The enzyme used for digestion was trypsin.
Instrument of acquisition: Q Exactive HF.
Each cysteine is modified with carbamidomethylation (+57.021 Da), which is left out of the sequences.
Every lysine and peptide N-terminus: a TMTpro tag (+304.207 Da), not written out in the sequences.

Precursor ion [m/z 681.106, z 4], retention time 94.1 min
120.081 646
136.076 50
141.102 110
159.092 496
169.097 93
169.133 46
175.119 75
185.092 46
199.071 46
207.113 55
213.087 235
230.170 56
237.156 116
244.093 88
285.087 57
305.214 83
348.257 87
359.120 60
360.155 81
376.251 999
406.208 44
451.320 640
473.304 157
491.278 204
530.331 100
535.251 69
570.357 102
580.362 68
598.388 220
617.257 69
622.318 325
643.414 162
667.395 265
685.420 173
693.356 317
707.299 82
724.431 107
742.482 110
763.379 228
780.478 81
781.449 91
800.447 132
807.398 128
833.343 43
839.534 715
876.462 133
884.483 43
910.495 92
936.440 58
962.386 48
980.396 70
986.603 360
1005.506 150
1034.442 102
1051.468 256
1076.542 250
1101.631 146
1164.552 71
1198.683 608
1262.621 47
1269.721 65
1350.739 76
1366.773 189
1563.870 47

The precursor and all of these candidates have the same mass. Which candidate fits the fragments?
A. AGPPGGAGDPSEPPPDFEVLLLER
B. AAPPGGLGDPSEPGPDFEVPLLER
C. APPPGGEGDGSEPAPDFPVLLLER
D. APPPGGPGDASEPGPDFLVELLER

Answer C: APPPGGEGDGSEPAPDFPVLLLER. Matched b and y ions by option: 5 for A, 3 for B, 16 for C and 8 for D.

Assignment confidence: 99%
Interpreted peaks:
120.08	imm F
141.10	int(PA-CO)
169.10	int(PA)
175.12	y1+
185.09	int(PD-CO)
213.09	int(PD)
244.09	int(GGE)
305.21	cleaved tag
348.26	a1+
359.12	int(GEGD)
360.16	int(PDF)
376.25	b1+
406.21	int(PPPGG)
473.30	b2+
530.33	y4+
535.25	int(PPPGGE)
570.36	b3+
643.41	y5+
724.43	b5+
742.48	y6+
781.45	b6+
839.53	y7+
910.50	b7+
986.60	y8+
1101.63	y9+
1198.68	y10+
1269.72	y11+
1366.77	y12+